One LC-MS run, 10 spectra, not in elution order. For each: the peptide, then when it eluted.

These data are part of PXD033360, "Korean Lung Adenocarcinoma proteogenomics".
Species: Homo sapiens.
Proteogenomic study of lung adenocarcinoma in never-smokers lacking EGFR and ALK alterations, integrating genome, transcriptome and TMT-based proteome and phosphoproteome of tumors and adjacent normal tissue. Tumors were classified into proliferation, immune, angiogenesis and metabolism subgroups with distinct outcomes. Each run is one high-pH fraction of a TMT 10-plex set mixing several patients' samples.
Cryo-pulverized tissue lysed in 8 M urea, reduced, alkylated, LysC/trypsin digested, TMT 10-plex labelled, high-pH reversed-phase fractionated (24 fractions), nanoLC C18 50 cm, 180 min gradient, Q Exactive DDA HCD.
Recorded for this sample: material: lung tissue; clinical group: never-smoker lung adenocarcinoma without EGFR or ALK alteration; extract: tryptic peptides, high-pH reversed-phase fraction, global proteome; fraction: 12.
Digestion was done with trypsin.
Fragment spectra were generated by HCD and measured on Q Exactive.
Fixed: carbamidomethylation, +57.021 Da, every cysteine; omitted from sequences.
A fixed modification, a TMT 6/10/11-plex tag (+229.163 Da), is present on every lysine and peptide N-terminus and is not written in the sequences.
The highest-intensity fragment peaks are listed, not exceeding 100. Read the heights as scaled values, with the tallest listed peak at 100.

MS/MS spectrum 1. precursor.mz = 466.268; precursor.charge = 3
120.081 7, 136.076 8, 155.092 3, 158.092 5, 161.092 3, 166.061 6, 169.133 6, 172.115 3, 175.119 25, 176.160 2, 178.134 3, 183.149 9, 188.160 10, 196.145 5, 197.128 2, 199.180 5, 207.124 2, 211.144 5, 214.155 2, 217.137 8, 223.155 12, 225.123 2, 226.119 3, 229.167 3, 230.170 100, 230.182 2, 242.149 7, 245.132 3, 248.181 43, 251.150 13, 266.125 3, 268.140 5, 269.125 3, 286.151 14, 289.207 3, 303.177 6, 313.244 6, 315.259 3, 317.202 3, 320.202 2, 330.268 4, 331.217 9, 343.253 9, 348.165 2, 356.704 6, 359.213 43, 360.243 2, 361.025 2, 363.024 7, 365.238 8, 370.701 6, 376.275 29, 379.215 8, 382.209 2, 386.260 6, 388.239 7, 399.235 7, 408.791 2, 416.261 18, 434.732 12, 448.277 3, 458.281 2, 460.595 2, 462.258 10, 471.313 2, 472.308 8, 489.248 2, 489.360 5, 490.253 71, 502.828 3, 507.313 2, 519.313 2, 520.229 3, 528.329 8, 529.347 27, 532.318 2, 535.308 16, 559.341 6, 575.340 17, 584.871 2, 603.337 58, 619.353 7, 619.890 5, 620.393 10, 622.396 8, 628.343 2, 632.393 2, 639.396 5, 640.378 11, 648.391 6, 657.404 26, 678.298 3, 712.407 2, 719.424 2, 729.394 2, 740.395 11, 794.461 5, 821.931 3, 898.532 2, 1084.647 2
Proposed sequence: EMLHQIIQR
Reliability: 0.99
Peak identities: 230.170 is intact tag, 490.253 is b2, 603.337 is b3, 359.213 is b1, 529.347 is y4, 657.404 is y5, 175.119 is y1, 416.261 is y3, 575.340 is a3, 286.151 is y2-NH3, 251.150 is LH internal, 223.155 is LH-CO internal, 434.732 is b5²⁺, 640.378 is y5-NH3, 740.395 is b4, 462.258 is a2, 331.217 is a1, 217.137 is ML-CO internal, 242.149 is QI internal, 399.235 is y3-NH3, 370.701 is b4²⁺, 303.177 is y2, 794.461 is y6, 158.092 is y1-NH3, 266.125 is HQ internal, 245.132 is ML internal, 460.595 is prec-NH3³⁺, 214.155 is QI-CO internal
RT: 119.0 min

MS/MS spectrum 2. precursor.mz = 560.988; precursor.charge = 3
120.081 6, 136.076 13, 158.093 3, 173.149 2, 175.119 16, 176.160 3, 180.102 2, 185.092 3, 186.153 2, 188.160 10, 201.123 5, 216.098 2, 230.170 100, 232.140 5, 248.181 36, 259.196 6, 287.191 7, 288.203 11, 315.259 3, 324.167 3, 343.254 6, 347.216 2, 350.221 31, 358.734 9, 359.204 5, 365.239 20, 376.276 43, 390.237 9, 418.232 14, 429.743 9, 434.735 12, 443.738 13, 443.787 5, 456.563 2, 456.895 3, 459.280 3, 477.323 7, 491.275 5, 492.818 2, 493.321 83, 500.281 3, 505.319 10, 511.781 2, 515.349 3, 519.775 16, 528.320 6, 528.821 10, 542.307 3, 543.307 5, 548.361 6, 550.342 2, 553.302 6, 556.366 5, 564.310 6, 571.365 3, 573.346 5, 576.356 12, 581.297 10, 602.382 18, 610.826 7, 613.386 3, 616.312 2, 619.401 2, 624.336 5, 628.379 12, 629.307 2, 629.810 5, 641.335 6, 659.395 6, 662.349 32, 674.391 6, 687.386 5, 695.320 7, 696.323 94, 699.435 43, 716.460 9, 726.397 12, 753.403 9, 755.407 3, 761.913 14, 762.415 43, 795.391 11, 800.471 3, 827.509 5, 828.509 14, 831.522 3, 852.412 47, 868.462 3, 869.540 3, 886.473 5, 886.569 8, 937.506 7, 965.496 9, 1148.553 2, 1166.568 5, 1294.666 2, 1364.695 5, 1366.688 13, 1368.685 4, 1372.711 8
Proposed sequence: GMYDVGLPSRK
Reliability: 0.99
Peak identities: 230.170 is intact tag, 696.323 is b4, 493.321 is y7²⁺, 852.412 is b6, 376.276 is y1, 699.435 is y4-NH3, 350.221 is y4-NH3²⁺, 602.382 is y3-NH3, 418.232 is b2, 136.076 is imm Y, 795.391 is b5, 581.297 is b3, 965.496 is b7, 716.460 is y4, 390.237 is a2, 358.734 is y4²⁺, 886.569 is y6, 287.191 is b1, 937.506 is a7, 553.302 is a3, 259.196 is a1, 443.787 is y6²⁺, 515.349 is y2-NH3, 869.540 is y6-NH3, 185.092 is PS internal
RT: 125.0 min

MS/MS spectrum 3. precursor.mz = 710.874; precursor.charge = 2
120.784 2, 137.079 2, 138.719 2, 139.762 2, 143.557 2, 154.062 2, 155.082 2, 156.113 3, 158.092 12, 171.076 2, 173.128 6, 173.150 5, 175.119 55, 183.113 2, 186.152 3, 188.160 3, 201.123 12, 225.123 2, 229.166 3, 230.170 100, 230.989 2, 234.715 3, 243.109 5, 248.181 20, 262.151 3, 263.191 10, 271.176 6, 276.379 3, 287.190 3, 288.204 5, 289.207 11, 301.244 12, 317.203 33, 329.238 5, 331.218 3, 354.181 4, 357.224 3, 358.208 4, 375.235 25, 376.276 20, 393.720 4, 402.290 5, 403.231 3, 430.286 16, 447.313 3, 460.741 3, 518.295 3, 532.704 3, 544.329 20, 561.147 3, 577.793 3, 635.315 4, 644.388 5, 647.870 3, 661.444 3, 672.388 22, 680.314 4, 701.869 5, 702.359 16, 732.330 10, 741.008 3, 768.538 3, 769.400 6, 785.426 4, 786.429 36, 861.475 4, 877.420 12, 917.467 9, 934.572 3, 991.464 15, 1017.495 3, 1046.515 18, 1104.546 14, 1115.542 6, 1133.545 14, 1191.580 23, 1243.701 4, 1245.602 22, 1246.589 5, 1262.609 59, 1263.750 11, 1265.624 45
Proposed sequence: SLNQNMESLR
Reliability: 0.99
Peak identities: 230.170 is intact tag, 175.119 is y1, 786.429 is b5, 317.203 is b1, 375.235 is y3, 672.388 is b4, 544.329 is b3, 1046.515 is b7, 430.286 is b2, 702.359 is prec-NH3²⁺, 991.464 is y8, 1104.546 is y9, 1133.545 is b8, 158.092 is y1-NH3, 877.420 is y7, 201.123 is SL internal, 289.207 is a1, 732.330 is y6-NH3, 917.467 is b6, 1115.542 is b8-H2O, 271.176 is y2-NH3, 173.128 is SL-CO internal, 769.400 is b5-NH3, 243.109 is NQ internal, 402.290 is a2, 288.204 is y2, 701.869 is prec-H2O²⁺, 635.315 is y5, 358.208 is y3-NH3, 357.224 is y3-H2O, 183.113 is SL-H2O internal
RT: 117.6 min

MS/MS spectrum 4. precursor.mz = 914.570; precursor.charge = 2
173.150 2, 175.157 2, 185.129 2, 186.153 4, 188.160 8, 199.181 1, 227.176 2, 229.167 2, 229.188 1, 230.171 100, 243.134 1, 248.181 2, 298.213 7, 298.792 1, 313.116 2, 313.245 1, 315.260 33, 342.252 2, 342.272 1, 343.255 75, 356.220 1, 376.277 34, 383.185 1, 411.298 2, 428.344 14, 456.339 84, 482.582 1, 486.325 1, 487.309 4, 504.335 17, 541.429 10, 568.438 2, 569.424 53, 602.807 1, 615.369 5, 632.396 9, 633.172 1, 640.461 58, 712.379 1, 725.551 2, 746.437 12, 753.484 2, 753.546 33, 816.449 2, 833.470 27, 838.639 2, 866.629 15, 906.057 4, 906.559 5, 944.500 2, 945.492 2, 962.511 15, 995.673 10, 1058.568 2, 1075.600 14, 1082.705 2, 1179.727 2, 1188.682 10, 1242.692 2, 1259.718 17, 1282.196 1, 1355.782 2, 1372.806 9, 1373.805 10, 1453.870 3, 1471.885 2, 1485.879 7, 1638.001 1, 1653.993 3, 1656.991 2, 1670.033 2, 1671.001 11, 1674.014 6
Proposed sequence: LLIALLESNQQK
Reliability: 0.99
Peak identities: 230.171 is intact tag, 456.339 is b2, 343.255 is b1, 640.461 is b4, 569.424 is b3, 376.277 is y1, 315.260 is a1, 753.546 is b5, 833.470 is y5, 1259.718 is y9, 504.335 is y2, 866.629 is b6, 962.511 is y6, 1075.600 is y7, 428.344 is a2, 746.437 is y4, 995.673 is b7, 1188.682 is y8, 1373.805 is y10 M+1, 541.429 is a3, 632.396 is y3, 1372.806 is y10, 1485.879 is y11, 298.213 is LIA internal, 906.559 is prec-NH3²⁺ M+1, 615.369 is y3-NH3, 487.309 is y2-NH3, 906.057 is prec-NH3²⁺, 227.176 is LI internal, 1058.568 is y7-NH3, 1082.705 is b8, 816.449 is y5-NH3, 1242.692 is y9-NH3, 944.500 is y6-H2O, 411.298 is LIAL internal, 945.492 is y6-NH3, 1179.727 is b9-NH3, 185.129 is IA internal, 1355.782 is y10-NH3, 725.551 is a5, 838.639 is a6, 486.325 is y2-H2O, 199.181 is LI-CO internal, 243.134 is LE internal, 356.220 is LLE internal
RT: 175.8 min

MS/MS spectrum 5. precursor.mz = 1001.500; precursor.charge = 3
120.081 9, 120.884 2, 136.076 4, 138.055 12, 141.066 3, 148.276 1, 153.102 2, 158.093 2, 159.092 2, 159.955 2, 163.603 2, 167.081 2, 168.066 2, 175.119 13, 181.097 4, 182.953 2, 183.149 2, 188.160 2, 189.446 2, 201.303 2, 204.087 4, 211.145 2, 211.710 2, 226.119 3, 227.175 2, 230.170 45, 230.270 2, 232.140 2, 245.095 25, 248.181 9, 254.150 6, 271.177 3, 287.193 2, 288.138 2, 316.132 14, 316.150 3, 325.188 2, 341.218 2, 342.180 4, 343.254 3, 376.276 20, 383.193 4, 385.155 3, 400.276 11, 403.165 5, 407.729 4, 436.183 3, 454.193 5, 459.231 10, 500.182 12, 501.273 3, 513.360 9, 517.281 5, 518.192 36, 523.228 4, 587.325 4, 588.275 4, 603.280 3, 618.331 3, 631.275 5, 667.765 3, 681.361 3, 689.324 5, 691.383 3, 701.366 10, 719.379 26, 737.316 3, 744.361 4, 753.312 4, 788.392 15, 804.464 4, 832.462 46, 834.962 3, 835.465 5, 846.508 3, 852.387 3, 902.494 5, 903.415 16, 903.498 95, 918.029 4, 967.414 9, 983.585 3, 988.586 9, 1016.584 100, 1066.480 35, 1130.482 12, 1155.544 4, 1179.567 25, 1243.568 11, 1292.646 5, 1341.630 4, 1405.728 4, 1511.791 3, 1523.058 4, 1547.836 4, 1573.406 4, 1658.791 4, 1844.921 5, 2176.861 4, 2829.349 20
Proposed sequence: GTETTLALPM(ox)ASDLLLYDVTENSM(ox)R
Reliability: 0.99
Peak identities: 1016.584 is b8, 903.498 is b7, 832.462 is b6, 230.170 is intact tag, 518.192 is PM(ox)ASD internal, 1066.480 is y9-CH4SO, 719.379 is b5, 1179.567 is y10-CH4SO, 903.415 is y8-CH4SO, 788.392 is y7-CH4SO, 316.132 is PM(ox)A internal, 175.119 is y1, 1130.482 is y9, 1243.568 is y10, 701.366 is b5-H2O, 459.231 is y4-CH4SO, 988.586 is a8, 967.414 is y8, 689.324 is y6-CH4SO, 631.275 is PM(ox)ASDL internal, 1292.646 is y11-CH4SO, 403.165 is PM(ox)AS internal, 517.281 is b3, 523.228 is y4, 804.464 is a6, 136.076 is imm Y, 753.312 is y6, 1405.728 is y12-CH4SO, 588.275 is y5-CH4SO, 852.387 is y7, 316.150 is SDL internal, 618.331 is b4, 691.383 is a5, 287.193 is b1, 158.093 is y1-NH3
RT: 175.3 min

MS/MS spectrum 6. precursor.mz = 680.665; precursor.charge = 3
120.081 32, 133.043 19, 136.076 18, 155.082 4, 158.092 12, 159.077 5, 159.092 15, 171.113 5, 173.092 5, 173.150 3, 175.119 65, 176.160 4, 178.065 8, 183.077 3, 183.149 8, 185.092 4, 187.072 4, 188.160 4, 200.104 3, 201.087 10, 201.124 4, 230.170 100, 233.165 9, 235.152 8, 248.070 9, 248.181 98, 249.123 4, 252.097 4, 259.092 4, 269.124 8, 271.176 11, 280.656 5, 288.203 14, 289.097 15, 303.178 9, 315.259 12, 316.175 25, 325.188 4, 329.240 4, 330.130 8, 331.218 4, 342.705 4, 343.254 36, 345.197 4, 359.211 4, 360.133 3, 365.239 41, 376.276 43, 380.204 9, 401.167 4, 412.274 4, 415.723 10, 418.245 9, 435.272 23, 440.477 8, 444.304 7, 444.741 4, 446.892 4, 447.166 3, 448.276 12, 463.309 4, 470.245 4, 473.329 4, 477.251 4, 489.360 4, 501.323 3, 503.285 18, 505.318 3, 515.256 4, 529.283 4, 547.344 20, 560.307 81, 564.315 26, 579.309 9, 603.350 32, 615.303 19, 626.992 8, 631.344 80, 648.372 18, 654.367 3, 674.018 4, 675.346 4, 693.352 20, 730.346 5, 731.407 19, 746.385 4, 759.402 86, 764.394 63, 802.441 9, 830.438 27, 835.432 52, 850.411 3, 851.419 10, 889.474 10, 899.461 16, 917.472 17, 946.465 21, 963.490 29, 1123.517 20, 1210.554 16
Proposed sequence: LCGAQASCQAAEEFLR
Reliability: 0.99
Peak identities: 230.170 is intact tag, 759.402 is b5, 560.307 is b3, 631.344 is b4, 175.119 is y1, 764.394 is y6, 835.432 is y7, 343.254 is b1, 120.081 is imm F, 603.350 is a4, 963.490 is y8, 830.438 is b6, 564.315 is y4, 435.272 is y3, 946.465 is y8-NH3, 1123.517 is y9, 693.352 is y5, 731.407 is a5, 133.043 is imm C(cam), 503.285 is b2, 917.472 is b7, 899.461 is b7-H2O, 1210.554 is y10, 289.097 is CQ internal, 288.203 is y2, 315.259 is a1, 158.092 is y1-NH3, 271.176 is y2-NH3, 889.474 is a7, 201.087 is AE internal, 248.070 is SC internal, 418.245 is y3-NH3, 802.441 is a6, 330.130 is AEE internal, 159.077 is AS internal, 173.092 is AE-CO internal, 259.092 is EE internal, 675.346 is y5-H2O, 401.167 is AAEE internal, 746.385 is y6-H2O, 360.133 is CQA internal, 200.104 is AQ internal, 183.077 is AE-H2O internal, 447.166 is QASC internal
RT: 153.1 min

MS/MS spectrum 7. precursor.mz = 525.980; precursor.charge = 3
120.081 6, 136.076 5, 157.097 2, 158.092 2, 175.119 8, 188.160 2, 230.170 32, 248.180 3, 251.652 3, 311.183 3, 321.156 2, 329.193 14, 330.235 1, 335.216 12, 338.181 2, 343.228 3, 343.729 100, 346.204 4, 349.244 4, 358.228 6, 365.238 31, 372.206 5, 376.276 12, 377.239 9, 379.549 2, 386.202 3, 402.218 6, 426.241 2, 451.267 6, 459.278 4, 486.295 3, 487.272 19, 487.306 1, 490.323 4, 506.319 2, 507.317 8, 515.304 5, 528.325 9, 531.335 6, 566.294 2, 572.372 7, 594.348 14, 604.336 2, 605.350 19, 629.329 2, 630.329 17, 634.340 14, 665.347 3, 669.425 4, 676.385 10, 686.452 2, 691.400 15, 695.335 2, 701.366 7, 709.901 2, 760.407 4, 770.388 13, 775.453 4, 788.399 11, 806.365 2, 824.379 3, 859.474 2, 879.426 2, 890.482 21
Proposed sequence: FLDAVDPGRK
Reliability: 0.99
Peak identities: 343.729 is y4²⁺, 230.170 is intact tag, 890.482 is b6, 605.350 is b3, 376.276 is y1, 335.216 is y4-NH3²⁺, 676.385 is b4, 377.239 is b1, 572.372 is y3-NH3, 120.081 is imm F, 349.244 is a1, 775.453 is b5, 490.323 is b2, 669.425 is y4-NH3, 486.295 is y7²⁺, 311.183 is PGR internal, 686.452 is y4
Further peaks fit a co-eluting peptide: GDLDASVPSMK, charge 3, m/z 526.62; its peaks: 402.218 is b2, 507.317 is y2, 515.304 is b3, 594.348 is y3, 630.329 is b4, 691.400 is y4, 701.366 is b5, 788.399 is b6
RT: 137.1 min

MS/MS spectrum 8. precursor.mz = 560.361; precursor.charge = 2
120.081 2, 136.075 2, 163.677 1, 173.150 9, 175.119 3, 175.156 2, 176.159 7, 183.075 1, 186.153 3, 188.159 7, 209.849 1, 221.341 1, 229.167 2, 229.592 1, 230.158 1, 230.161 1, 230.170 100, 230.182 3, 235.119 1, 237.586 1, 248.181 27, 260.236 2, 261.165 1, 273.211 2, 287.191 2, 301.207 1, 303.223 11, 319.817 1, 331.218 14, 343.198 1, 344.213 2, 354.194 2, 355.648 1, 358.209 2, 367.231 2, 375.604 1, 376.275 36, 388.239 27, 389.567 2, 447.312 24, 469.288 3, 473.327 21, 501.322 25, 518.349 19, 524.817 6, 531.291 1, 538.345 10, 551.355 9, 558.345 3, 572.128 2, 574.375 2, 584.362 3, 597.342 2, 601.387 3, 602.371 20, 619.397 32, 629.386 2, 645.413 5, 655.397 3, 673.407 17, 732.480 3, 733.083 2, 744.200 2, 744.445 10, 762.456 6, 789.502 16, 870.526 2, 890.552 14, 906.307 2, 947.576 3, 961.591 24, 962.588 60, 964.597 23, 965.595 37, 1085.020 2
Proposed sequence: TGITAAK
Reliability: 0.99
Peak identities: 230.170 is intact tag, 376.275 is y1, 619.397 is y4, 388.239 is b2, 501.322 is b3, 447.312 is y2, 473.327 is a3, 602.371 is b4, 518.349 is y3, 673.407 is b5, 789.502 is y6, 331.218 is b1, 303.223 is a1, 744.445 is b6, 551.355 is prec-H2O²⁺, 645.413 is a5, 584.362 is b4-H2O, 732.480 is y5, 601.387 is y4-H2O, 655.397 is b5-H2O, 574.375 is a4, 343.198 is GITA internal
RT: 100.8 min

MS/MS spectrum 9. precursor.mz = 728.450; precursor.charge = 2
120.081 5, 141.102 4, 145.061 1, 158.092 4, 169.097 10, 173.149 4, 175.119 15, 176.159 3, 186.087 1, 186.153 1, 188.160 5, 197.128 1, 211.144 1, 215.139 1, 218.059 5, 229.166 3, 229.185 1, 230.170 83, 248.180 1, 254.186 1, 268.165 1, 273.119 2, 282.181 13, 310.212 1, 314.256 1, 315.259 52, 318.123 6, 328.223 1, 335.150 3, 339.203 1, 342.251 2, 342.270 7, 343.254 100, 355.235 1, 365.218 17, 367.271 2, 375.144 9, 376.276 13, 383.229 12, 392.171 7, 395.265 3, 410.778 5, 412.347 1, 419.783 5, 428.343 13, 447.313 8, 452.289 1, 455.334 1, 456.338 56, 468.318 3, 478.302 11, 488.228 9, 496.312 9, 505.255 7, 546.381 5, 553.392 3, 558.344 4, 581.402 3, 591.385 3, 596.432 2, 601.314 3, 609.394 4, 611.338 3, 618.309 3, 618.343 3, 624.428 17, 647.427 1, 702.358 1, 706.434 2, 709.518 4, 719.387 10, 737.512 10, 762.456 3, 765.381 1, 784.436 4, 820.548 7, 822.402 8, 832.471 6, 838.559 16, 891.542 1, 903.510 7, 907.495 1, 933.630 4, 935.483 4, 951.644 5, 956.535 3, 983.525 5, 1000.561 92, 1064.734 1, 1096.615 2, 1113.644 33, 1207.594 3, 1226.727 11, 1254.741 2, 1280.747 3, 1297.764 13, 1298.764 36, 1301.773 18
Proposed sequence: LLPAITILGCR
Reliability: 0.99
Peak identities: 343.254 is b1, 1000.561 is y9, 230.170 is intact tag, 456.338 is b2, 315.259 is a1, 1113.644 is y10, 624.428 is b4, 838.559 is b6, 175.119 is y1, 428.343 is a2, 282.181 is LPA internal, 383.229 is PAIT internal, 169.097 is PA internal, 719.387 is y6, 737.512 is b5, 496.312 is PAITI internal, 488.228 is y4-NH3, 375.144 is y3-NH3, 820.548 is b6-H2O, 505.255 is y4, 392.171 is y3, 903.510 is y8, 318.123 is y2-NH3, 832.471 is y7, 218.059 is GC internal, 951.644 is b7, 983.525 is y9-NH3, 158.092 is y1-NH3, 609.394 is PAITIL internal, 933.630 is b7-H2O, 141.102 is PA-CO internal, 709.518 is a5, 618.343 is y5, 601.314 is y5-NH3, 395.265 is LPAI internal, 553.392 is b3, 335.150 is y2, 596.432 is a4, 1096.615 is y10-NH3, 1064.734 is b8, 215.139 is IT internal, 310.212 is ITI-H2O internal, 197.128 is IT-H2O internal, 702.358 is y6-NH3, 211.144 is LP internal, 328.223 is ITI internal
Further peaks fit a co-eluting peptide: LCDFGISGQLVDSIAK, charge 3, m/z 727.74; its peaks: 376.276 is y1, 447.313 is y2, 618.309 is b3, 647.427 is y4, 762.456 is y5, 765.381 is b4, 822.402 is b5, 935.483 is b6, 1207.594 is b9
RT: 172.4 min

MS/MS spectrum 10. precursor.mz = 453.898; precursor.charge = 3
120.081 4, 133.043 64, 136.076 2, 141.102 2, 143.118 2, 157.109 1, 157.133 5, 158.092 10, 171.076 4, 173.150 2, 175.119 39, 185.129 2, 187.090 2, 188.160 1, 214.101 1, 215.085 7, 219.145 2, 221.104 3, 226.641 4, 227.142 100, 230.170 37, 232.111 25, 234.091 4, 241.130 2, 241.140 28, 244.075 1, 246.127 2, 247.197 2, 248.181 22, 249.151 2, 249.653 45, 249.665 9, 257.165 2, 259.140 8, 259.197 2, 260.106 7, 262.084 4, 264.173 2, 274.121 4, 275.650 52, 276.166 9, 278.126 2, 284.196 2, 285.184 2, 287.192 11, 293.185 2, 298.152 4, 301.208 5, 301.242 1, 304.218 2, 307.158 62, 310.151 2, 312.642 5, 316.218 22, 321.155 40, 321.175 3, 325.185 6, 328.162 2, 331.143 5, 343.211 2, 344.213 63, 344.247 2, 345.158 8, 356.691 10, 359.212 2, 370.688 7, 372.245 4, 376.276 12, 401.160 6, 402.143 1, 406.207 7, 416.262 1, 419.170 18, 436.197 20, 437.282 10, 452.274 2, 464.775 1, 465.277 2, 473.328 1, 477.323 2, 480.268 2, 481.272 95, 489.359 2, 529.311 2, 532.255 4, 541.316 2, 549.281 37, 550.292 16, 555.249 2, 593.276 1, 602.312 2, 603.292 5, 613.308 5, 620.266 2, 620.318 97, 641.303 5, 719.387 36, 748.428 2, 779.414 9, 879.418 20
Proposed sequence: GGHCVALCTR
Reliability: 0.99
Peak identities: 620.318 is y5, 481.272 is b3, 133.043 is imm C(cam), 344.213 is b2, 321.155 is b4²⁺, 175.119 is y1, 230.170 is intact tag, 549.281 is y4, 719.387 is y6, 241.140 is b3²⁺, 232.111 is CV-CO internal, 316.218 is a2, 879.418 is y7, 436.197 is y3, 419.170 is y3-NH3, 287.192 is b1, 158.092 is y1-NH3, 276.166 is y2, 259.140 is y2-NH3, 345.158 is ALC internal, 260.106 is CV internal, 406.207 is b6²⁺, 370.688 is b5²⁺, 641.303 is b4, 613.308 is a4, 157.133 is AL-CO internal, 331.143 is CVA internal, 603.292 is y5-NH3, 532.255 is y4-NH3, 274.121 is LC internal, 234.091 is CT-CO internal, 262.084 is CT internal, 602.312 is y5-H2O, 259.197 is a1, 284.196 is VAL internal, 246.127 is LC-CO internal, 185.129 is AL internal, 157.109 is y1-H2O, 244.075 is CT-H2O internal
RT: 79.8 min